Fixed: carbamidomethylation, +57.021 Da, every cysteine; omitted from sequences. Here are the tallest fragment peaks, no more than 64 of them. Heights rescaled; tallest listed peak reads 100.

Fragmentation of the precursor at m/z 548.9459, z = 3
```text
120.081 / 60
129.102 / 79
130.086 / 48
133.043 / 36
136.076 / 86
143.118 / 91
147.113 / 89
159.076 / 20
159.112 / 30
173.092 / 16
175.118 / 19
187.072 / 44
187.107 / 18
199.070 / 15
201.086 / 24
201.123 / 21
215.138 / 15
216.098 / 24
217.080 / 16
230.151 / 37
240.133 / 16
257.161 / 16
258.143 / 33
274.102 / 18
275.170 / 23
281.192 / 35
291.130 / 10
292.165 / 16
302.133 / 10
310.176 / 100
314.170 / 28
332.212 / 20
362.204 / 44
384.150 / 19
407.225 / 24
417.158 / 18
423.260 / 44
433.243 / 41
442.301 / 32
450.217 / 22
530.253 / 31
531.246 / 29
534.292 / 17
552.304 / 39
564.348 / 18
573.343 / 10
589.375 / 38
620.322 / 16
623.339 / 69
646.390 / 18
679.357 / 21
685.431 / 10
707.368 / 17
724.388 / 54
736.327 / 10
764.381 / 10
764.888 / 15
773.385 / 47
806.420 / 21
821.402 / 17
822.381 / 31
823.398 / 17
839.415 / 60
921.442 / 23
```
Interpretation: VSK[+14.0157]LFGCDTAELYK
Certainty: 85%
Close rivals: none of these, probability 15%
Modifications: methylation on K3; Calculated mass: 1643.8229 Da; Explained intensity: 64%; Bond coverage: 12 of 13; Measured neutral mass: 1643.816 Da; Stretches of unproven order: K3-L4
Peak assignments:
* 147.113 = y1
* 310.176 = y2
* 423.260 = y3
* 552.304 = y4
* 623.339 = y5
* 724.388 = y6
* 839.415 = y7
* 773.385 = y13 2+
* 187.107 = b2
* 442.301 = b4
* 589.375 = b5
* 646.390 = b6
* 806.420 = b7
* 921.442 = b8
* 129.102 = y1-H2O
* 130.086 = y1-NH3
* 292.165 = y2-H2O
* 534.292 = y4-H2O
* 707.368 = y6-NH3
* 821.402 = y7-H2O
* 822.381 = y7-NH3
* 764.381 = y13-H2O 2+
* 159.112 = a2
* 173.092 = int. TA
* 199.070 = int. DT-H2O
* 201.086 = int. AE
* 217.080 = int. DT
* 230.151 = int. SK[+14.0157]
* 302.133 = int. TAE
* 314.170 = int. AEL
* 417.158 = int. DTAE
* 120.081 = immonium F
* 133.043 = immonium C(cam)
* 136.076 = immonium Y
* 764.888 = y13-H2O 2+ isotope

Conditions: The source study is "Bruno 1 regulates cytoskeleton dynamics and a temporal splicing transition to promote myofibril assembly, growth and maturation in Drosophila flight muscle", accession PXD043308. The sample was sourced from Drosophila melanogaster. Sample details: material: flight muscle. The enzyme used for digestion was trypsin. Instrument: Q Exactive HF, HCD.